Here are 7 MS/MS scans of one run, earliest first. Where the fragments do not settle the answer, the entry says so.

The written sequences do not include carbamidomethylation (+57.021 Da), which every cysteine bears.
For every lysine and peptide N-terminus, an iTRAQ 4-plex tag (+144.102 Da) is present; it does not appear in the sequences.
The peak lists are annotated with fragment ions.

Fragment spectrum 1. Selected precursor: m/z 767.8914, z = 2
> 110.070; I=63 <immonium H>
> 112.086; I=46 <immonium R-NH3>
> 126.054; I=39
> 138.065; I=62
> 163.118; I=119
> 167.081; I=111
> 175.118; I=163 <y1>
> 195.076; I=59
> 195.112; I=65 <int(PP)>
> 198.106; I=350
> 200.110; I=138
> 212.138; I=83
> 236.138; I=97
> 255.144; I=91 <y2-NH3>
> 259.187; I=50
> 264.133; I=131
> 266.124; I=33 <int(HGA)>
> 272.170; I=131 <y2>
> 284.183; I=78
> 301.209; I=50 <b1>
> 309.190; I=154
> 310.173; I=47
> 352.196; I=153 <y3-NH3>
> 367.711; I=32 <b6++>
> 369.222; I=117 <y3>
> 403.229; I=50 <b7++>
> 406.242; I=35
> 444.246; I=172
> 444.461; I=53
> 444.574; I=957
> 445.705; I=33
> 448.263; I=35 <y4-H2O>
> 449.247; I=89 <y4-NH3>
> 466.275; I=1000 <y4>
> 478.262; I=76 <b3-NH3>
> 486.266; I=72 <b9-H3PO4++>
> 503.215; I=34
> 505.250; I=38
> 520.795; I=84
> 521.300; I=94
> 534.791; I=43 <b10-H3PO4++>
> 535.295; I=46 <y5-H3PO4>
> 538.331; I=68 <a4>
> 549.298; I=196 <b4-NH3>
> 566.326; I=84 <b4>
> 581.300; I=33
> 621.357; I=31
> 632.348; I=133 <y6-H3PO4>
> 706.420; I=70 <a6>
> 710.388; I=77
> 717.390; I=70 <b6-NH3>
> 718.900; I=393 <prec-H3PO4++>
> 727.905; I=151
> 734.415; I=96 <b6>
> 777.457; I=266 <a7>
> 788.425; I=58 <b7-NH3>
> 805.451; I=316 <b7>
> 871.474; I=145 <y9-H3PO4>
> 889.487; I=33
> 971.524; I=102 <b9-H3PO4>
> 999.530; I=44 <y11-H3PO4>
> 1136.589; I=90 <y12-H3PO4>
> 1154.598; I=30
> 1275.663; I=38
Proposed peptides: {"RHGAPAAPS(ph)PPPR": 0.99}
Modified residues: phosphorylation on S9
Precursor error: -0.3 ppm
Intensity explained: 57%
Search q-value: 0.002
Order taken from the database: H2-A4, P5-A6, P8-S9

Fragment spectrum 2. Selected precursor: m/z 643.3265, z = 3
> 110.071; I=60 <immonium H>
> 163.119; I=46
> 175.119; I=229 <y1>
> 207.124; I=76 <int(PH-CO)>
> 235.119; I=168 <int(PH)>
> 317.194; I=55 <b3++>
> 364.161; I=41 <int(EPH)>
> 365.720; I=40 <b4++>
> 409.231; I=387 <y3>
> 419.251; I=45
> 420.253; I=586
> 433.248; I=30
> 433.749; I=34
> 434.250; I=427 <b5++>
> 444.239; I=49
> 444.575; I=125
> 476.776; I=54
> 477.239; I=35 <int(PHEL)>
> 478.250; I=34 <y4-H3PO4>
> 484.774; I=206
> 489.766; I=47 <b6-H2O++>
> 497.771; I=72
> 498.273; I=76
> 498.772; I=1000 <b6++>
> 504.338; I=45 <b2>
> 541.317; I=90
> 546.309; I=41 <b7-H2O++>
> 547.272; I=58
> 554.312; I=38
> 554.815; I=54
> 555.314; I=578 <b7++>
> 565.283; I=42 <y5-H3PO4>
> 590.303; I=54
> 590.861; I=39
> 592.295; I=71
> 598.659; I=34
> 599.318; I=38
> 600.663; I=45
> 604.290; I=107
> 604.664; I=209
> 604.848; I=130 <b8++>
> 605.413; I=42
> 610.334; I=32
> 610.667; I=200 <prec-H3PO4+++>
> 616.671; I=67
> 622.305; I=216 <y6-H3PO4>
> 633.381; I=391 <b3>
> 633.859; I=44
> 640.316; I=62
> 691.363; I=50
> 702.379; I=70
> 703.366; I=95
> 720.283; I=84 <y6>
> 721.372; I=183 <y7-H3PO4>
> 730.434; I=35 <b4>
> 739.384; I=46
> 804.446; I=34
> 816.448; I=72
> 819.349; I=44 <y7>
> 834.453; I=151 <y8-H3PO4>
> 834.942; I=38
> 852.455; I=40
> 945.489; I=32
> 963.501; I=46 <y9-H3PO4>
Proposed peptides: {"SKEPHELVGSS(ph)PHR": 0.95}
Modified residues: phosphorylation on S11
Precursor error: +1.0 ppm
Intensity explained: 62%
Order taken from the database: S1-K2, G9-S11, P12-H13

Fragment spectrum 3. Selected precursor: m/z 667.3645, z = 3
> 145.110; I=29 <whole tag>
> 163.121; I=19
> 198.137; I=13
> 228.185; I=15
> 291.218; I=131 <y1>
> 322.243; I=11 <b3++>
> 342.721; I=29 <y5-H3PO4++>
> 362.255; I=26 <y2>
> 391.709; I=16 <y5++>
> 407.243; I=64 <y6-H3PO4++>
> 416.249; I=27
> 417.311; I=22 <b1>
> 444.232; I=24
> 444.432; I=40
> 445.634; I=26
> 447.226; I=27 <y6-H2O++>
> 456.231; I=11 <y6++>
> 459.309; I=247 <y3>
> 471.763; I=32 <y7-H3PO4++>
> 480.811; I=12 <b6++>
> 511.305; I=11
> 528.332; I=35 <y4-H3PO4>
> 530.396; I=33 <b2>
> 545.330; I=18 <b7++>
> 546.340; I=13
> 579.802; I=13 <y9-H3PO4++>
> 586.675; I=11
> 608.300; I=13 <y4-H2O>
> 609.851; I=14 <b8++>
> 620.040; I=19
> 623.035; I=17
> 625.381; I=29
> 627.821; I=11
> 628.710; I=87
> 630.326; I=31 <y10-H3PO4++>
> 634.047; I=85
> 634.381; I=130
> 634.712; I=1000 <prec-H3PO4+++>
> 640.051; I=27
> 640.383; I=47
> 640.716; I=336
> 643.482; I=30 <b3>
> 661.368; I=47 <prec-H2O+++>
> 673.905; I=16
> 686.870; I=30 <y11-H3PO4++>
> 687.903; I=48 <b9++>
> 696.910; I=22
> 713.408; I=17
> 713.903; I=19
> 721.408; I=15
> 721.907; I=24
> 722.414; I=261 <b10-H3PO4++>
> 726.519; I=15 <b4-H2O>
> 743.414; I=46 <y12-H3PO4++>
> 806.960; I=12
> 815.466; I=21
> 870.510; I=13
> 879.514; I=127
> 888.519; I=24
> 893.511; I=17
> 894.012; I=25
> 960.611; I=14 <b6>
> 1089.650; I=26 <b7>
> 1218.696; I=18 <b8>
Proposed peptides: {"KLITSEEERS(ph)PAK": 0.99}
Modified residues: phosphorylation on S10
Precursor error: +0.0 ppm
Intensity explained: 64%
Order taken from the database: T4-E6

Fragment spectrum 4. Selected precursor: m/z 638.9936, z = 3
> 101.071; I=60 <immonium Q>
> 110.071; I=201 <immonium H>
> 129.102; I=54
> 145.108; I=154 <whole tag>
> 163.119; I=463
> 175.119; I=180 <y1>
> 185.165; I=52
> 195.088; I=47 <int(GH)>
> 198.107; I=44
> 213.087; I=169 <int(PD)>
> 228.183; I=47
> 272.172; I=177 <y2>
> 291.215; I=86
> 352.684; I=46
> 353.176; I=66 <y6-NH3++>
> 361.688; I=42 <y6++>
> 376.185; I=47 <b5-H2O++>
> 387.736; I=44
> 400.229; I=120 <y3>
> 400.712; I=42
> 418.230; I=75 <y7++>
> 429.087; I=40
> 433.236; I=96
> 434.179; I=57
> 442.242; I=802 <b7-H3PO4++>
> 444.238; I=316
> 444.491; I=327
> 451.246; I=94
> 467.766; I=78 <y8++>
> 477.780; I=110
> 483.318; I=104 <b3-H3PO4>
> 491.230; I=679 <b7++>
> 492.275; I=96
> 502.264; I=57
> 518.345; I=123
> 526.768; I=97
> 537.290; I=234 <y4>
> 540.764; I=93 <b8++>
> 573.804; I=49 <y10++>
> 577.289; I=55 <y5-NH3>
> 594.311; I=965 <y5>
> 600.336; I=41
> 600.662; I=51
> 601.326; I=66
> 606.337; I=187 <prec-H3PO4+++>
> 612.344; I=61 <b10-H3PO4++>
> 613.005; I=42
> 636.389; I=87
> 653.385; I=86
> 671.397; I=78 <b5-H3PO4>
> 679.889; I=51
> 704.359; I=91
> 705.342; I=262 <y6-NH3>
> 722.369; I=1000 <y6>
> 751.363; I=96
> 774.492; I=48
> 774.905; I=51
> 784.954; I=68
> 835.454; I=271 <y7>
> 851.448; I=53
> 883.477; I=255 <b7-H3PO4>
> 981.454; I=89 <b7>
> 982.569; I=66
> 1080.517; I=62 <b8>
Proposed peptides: {"RLS(ph)TSPDVIQGHQPR": 0.45, "RLSTS(ph)PDVIQGHQPR": 0.30, "RLST(ph)SPDVIQGHQPR": 0.25}
The doubt is over which residue is modified.

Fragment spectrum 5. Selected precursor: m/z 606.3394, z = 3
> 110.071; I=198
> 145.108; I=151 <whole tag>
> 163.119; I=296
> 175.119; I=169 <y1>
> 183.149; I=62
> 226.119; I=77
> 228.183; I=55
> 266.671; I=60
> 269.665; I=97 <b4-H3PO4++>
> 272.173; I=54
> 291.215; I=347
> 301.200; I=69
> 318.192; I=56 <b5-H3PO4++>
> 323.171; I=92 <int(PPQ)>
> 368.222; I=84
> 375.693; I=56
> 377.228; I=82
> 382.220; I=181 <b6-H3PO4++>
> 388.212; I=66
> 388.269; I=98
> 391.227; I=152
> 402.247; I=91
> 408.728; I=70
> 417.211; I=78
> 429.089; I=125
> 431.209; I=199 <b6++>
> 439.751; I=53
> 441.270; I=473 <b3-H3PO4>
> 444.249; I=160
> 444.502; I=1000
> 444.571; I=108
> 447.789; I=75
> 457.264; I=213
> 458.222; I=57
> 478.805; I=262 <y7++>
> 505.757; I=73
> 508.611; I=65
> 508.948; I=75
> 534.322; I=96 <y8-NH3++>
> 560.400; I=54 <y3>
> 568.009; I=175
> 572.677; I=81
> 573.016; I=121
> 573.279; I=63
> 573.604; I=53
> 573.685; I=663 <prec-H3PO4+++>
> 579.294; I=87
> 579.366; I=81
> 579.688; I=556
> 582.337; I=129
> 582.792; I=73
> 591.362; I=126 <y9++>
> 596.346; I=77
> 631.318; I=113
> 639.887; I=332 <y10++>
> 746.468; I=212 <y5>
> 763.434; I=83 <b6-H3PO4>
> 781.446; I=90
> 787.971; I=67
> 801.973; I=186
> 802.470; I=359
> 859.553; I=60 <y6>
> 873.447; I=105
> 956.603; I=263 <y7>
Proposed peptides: {"ARS(ph)PPQPLGELKR": 0.99}
Modified residues: phosphorylation on S3
Precursor error: -0.0 ppm
Intensity explained: 36%
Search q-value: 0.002
Order taken from the database: A1-S3, P5-Q6, G9-E10, L11-K12

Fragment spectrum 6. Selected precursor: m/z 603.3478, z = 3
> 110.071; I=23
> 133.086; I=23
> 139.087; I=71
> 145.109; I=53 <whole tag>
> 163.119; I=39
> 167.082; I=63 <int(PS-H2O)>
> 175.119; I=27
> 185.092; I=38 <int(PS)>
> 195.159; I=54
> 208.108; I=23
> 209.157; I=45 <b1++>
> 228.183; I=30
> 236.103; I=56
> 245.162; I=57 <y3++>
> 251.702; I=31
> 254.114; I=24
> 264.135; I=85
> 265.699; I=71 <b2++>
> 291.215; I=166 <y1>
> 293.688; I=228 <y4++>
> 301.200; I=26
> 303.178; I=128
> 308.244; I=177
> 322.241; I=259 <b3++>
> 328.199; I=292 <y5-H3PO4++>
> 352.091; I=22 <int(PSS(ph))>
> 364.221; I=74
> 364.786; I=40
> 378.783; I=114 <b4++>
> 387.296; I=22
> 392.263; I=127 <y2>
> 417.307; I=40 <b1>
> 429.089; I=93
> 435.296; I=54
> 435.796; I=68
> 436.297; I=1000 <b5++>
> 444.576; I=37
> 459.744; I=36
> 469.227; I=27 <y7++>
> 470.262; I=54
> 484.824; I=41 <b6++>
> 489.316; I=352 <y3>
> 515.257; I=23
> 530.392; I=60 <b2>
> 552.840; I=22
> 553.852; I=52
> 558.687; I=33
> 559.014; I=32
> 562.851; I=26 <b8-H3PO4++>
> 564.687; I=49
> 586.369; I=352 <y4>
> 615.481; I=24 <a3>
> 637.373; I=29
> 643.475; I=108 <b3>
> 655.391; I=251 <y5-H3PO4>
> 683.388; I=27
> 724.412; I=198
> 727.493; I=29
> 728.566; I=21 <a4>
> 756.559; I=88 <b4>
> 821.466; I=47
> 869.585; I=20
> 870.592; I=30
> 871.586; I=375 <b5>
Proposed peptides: {"KLLLDPSS(ph)PPTK": 0.95}
Modified residues: phosphorylation on S8
Precursor error: -0.3 ppm
Intensity explained: 70%
Order taken from the database: S7-S8

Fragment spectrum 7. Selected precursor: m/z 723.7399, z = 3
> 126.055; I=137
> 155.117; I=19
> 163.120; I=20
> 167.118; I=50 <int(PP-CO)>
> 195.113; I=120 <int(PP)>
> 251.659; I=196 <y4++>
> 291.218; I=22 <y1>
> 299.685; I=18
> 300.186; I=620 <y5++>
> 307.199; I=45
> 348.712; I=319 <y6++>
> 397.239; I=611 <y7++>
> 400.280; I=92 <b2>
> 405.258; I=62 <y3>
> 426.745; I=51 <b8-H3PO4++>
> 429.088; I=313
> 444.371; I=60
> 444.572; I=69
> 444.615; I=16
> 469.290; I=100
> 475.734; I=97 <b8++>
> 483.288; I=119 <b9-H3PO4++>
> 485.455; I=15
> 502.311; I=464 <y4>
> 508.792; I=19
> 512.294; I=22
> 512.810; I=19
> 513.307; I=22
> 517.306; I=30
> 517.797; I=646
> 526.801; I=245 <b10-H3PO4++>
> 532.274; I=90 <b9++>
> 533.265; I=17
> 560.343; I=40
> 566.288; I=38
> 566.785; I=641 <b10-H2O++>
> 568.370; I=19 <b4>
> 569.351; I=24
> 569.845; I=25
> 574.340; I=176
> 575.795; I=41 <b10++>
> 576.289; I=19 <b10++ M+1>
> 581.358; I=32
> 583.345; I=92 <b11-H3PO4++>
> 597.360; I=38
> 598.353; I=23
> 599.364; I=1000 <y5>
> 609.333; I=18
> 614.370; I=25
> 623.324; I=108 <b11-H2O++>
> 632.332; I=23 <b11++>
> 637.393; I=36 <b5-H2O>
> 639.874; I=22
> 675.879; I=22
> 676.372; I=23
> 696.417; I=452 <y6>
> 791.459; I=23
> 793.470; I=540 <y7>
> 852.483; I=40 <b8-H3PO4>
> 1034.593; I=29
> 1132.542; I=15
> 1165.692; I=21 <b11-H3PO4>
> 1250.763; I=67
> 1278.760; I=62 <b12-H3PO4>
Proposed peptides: {"VRPAST(ph)GGLSLLPPPPGGK": 0.50, "VRPAS(ph)TGGLSLLPPPPGGK": 0.45}
The doubt is over which residue is modified.

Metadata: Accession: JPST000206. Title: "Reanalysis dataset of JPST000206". The sample was taken from Homo sapiens. Sample details: strain: HCT116; material: cells; extract: IMAC phosphopeptide enrichment; itraq mix: metastatic clone (116, 117) and non-metastatic parent clone (114, 115). The enzyme used for digestion was trypsin. The experiment used LTQ Orbitrap Velos as its mass spectrometer.